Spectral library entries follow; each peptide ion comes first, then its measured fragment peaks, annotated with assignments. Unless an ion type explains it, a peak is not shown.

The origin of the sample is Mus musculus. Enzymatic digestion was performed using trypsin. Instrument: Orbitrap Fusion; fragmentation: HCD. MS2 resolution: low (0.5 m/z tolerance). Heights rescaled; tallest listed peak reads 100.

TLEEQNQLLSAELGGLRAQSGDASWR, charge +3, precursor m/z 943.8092
159.06 5 imm(W)
175.10 9 y1
187.13 52 a2
215.17 30 b2
344.18 15 b3
455.19 4 b4-H2O
473.23 8 b4
501.35 5 y4-H2O
519.34 21 y4
520.27 6 y4 iso1
652.49 5 y12 2+
681.10 19 y13 2+
715.24 7 b6
737.54 21 y14 2+
802.03 16 y15 2+
837.71 31 y16 2+
872.05 10 y17-H2O 2+
881.19 100 y17 2+
994.26 84 y19 2+
1058.32 46 y20 2+
1115.33 90 y21 2+
1170.49 17 y22-H2O 2+ or y22-NH3 2+
1179.10 20 y22 2+
1243.90 42 y23 2+
1308.42 46 y24 2+
Confidence: confident

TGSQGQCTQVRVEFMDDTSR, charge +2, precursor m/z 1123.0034
158.10 2 y1-NH3
159.00 3 b2
175.17 6 y1
245.12 2 y2-NH3
246.09 2 b3
357.15 2 b4-NH3
363.20 28 y3
374.14 5 b4
478.30 25 y4
479.25 3 y4 iso1
724.33 3 y6
741.89 3 y12 2+
871.46 7 y7
992.92 19 b18 2+
1113.86 100 p-H2O 2+
1238.50 4 y10-NH3
1337.63 3 y11-NH3
1374.71 4 b13
Confidence: confident

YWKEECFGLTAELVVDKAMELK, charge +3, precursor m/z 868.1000
120.22 24 imm(F)
129.11 56 y1-H2O
136.03 29 imm(Y)
147.12 31 y1
260.23 26 y2
304.22 12 b4 2+
322.14 38 a2
350.21 42 b2
467.44 14 y8 2+
478.24 11 b3
591.37 20 y5
719.40 15 y6
729.53 16 b12 2+
751.77 44 y20 3+
817.53 26 y7-NH3
834.42 27 y7
933.63 70 y8
934.65 50 y8 iso1
969.50 22 b7-NH3
997.67 18 b17-H2O 2+
998.79 38 y18 2+
1032.65 43 y9
1033.62 23 y9 iso1
1062.95 31 y19 2+
1098.61 27 b19-H2O 2+
1118.24 21 y20-H2O 2+
1127.31 100 y20 2+
1145.66 25 y10
1228.68 12 b21 2+
1274.60 17 y11
1345.84 15 y12
Confidence: confident

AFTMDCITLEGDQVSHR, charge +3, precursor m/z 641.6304
120.20 45 imm(F)
175.07 33 y1
191.09 100 a2
219.05 52 b2
302.19 18 b3-H2O
312.19 15 y2
320.18 21 b3
399.26 39 y3
498.28 22 y4
571.42 24 y10 2+
626.36 35 y5
798.32 78 y7
799.32 31 y7 iso1
802.59 42 y14 2+
853.14 43 y15 2+
927.41 58 y8
1040.55 45 y9
1041.56 21 y9 iso1
1123.56 8 y10-H2O
1141.54 48 y10
1142.61 29 y10 iso1
1254.63 8 y11
Confidence: confident

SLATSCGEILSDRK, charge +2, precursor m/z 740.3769
129.10 27 y1-H2O
147.08 10 y1
173.06 100 a2
201.10 76 b2
272.14 33 b3
303.19 29 y2
345.22 9 a4
355.23 10 b4-H2O
373.20 12 b4
442.31 8 b5-H2O
459.40 7 y8 2+
505.29 28 y4
554.24 16 y10 2+
605.04 43 y11 2+
618.39 34 y5
640.57 65 y12 2+
860.56 16 y7
861.54 9 y7 iso1
917.53 31 y8
918.64 19 y8 iso1
1020.53 38 y9
1021.59 29 y9 iso1
1107.59 68 y10
1108.57 38 y10 iso1
1208.60 39 y11
1209.61 34 y11 iso1
1279.62 42 y12
1280.65 30 y12 iso1
Confidence: confident

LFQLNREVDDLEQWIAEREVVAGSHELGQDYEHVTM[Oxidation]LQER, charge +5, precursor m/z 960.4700
120.24 7 imm(F)
136.13 11 imm(Y)
159.10 11 imm(W)
175.11 11 y1
233.15 13 a2
261.22 6 b2
432.17 5 y3
515.42 30 y8 2+
545.37 9 y4
616.41 13 b5
661.43 18 y10 2+
692.32 10 y5
793.45 44 y6
794.45 19 y6 iso1
811.54 26 y13 2+
867.89 27 y14 2+
892.46 28 y7
957.18 74 p-H2O 5+
1005.14 38 y26 3+
1060.15 27 b27 3+
1109.84 37 y28 3+
1230.62 15 b10
1257.71 100 b32 3+
1327.93 14 b22 2+
1356.52 10 b23 2+
1399.98 21 b24 2+
Confidence: confident